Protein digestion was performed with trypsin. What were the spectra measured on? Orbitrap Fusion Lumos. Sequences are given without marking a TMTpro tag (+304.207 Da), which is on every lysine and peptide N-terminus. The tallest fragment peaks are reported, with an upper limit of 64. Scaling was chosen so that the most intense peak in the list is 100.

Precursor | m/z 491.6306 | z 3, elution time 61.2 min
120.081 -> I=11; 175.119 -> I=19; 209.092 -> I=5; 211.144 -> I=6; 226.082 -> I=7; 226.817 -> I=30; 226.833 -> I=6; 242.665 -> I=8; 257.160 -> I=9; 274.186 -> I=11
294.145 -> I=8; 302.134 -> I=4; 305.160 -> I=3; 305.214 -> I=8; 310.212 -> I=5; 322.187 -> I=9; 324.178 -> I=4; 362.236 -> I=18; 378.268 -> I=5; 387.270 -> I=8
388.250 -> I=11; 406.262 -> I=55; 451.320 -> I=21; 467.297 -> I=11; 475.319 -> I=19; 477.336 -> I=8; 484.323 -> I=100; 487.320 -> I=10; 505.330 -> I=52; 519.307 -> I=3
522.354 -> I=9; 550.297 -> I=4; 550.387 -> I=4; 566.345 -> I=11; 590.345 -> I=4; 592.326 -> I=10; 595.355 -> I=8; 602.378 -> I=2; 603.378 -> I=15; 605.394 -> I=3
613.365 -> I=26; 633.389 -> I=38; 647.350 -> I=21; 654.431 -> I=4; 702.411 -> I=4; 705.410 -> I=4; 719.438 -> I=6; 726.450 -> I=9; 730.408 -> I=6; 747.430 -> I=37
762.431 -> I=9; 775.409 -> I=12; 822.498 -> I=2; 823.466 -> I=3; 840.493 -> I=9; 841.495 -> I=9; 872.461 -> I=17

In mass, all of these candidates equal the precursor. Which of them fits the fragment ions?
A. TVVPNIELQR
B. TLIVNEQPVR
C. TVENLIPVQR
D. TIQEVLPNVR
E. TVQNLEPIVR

E
Counting the matched b and y ions gives 3 for A, 3 for B, 3 for C, 3 for D and 12 for E.

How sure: near certain
Fragment assignments:
175.12	y1
211.14	internal PI
242.67	y4^2
257.16	y2-17
274.19	y2
305.21	tag ion
310.21	internal PIV
378.27	a1
387.27	y3
406.26	b1
467.30	y4-17
477.34	a2
484.32	y4
487.32	b2-18
505.33	b2
595.36	y5-18
605.39	a3
613.37	y5
633.39	b3
719.44	a4
726.45	y6
730.41	b4-17
747.43	b4
823.47	y7-17
840.49	y7
841.50	y7 13C
Probably co-isolated: GLQPGAPVEFR [z=3] - y2 322.19, b2 475.32, y4 550.30, b3 603.38, y5 647.35, y7 775.41, y8 872.46